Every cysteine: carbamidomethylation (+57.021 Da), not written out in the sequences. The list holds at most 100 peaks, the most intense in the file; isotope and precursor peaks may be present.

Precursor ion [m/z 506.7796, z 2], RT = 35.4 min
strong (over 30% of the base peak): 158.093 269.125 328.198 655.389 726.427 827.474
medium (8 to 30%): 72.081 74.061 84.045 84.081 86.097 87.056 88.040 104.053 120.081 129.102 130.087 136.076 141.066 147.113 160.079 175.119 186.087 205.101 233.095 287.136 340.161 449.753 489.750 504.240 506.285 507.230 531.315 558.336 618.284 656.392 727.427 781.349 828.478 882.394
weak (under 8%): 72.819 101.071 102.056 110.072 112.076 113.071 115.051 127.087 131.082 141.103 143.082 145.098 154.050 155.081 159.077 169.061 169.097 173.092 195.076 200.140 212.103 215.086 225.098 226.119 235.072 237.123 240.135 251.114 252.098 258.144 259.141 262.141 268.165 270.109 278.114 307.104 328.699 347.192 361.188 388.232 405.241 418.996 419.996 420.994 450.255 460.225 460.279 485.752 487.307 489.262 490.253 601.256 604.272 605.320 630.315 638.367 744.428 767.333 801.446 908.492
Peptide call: NPGNVALAEK
ID confidence: 0.90
Modifications: none | Elemental formula: C43H73N13O15 | Theoretical neutral mass: 1011.5349 Da | Precursor error: +9.6 ppm | Cleavages seen: 7 of 9 | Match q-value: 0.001 | Protein: Tetratricopeptide repeat domain protein (PBR_1988, D8DWF6) | Organism: Segatella baroniae | Observed mass: 1011.545 Da | Residues whose order the peaks leave open: N4-V5, A8-E9
Labelled peaks: 72.081 (immonium V), 84.045 (immonium E-H2O), 84.081 (immonium K-NH3), 86.097 (immonium L/I), 87.056 (a1), 102.056 (immonium E), 129.102 (y1-H2O), 130.087 (y1-NH3), 147.113 (y1), 195.076 (b2-NH3), 212.103 (b2), 251.114 (b3-H2O), 252.098 (b3-NH3), 258.144 (y2-H2O), 269.125 (b3), 347.192 (y3), 449.753 (y9²⁺), 450.255 (y9²⁺ 13C), 460.279 (y4), 531.315 (y5), 744.428 (y7), 801.446 (y8)

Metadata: Organism: Segatella baroniae B14. Conditions of this sample: strain: B14; material: cells; medium: M2-B. Proteolytic enzyme: trypsin. MS instrument: Q Exactive HF | fragmentation: HCD.